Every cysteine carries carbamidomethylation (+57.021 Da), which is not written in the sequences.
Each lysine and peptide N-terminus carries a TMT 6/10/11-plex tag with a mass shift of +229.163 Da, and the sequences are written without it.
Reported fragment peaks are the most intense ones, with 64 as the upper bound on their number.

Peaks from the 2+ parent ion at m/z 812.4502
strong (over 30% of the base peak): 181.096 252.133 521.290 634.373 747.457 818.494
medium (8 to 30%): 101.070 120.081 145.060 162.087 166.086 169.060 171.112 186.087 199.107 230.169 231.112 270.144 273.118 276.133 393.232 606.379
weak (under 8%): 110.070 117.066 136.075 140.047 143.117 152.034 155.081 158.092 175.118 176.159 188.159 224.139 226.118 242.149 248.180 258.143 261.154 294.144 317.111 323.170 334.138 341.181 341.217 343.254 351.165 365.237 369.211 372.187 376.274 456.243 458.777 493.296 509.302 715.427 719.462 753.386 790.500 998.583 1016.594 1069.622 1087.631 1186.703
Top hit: YQILAPTAVSGQF
Reliability: 99%
Molecular formula: C73[13C]4H119N16[15N]O21 | Theoretical neutral mass: 1622.8871 Da | Error: -0.8 ppm | Explained intensity: 88% | Bond coverage: 11 of 12 | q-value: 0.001 | From protein: Myosin motor domain-containing protein (NEMVEDRAFT_v1g60683, A7RUF8) | Residues: 5-17 | Observed mass: 1622.886 Da | Cleavage: one end was not made by the enzyme
Explained peaks: imm Q 101.070, int(SG-CO) 117.066, imm F 120.081, imm Y 136.075, int(AV-CO) 143.117, int(SG) 145.060, int(GQ-CO) 158.092, y1 166.086, int(AV) 171.112, int(PT-H2O) 181.096, int(GQ) 186.087, int(PT) 199.107, intact tag 230.169, int(QI) 242.149, int(APT-H2O) 252.133, int(AVS) 258.143, int(APT) 270.144, int(SGQ) 273.118, y2-H2O 276.133, y2 294.144, y3-NH3 334.138, int(APTA) 341.181, y3 351.165, a1 365.237, int(PTAV) 369.211, int(VSGQ) 372.187, b1 393.232, int(PTAVS) 456.243, a2 493.296, b2 521.290, a3 606.379, b3 634.373, a4 719.462, b4 747.457, a5 790.500, b5 818.494, b7-H2O 998.583, b7 1016.594, b8-H2O 1069.622, b8 1087.631, b9 1186.703

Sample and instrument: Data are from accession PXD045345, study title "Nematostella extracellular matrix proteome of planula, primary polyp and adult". The biological source of the sample is Nematostella vectensis. Conditions of this sample: material: decellularized mesoglea (extracellular matrix). enzyme=trypsin. The spectra were recorded on Q Exactive.